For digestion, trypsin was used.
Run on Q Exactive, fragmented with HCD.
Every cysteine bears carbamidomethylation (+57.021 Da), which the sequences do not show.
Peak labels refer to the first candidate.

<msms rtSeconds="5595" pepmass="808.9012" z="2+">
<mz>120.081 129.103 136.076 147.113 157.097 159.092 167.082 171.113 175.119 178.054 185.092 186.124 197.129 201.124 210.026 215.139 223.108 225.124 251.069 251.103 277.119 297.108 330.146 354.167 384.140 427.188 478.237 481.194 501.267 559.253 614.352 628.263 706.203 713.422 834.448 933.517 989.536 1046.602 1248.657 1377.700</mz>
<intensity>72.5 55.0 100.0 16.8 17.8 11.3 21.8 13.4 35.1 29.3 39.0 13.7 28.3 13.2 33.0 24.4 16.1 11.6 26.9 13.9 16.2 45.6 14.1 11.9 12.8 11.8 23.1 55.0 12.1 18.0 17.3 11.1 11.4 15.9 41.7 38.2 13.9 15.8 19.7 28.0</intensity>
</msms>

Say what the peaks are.
297.108 is y2+ +YD; 384.140 is y3+ +S; 481.194 is y4+ +P; 628.263 is y5+ +F; 215.139 is b2+ +LT; 614.352 is b6+; 713.422 is b7+ +V; 989.536 is b9+ +FE; 197.129 is b2-H2O+; 120.081 is imm(F); 136.076 is imm(Y)

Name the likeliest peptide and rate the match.
#1 LTGKDVVFEFPSYD	confident, 99%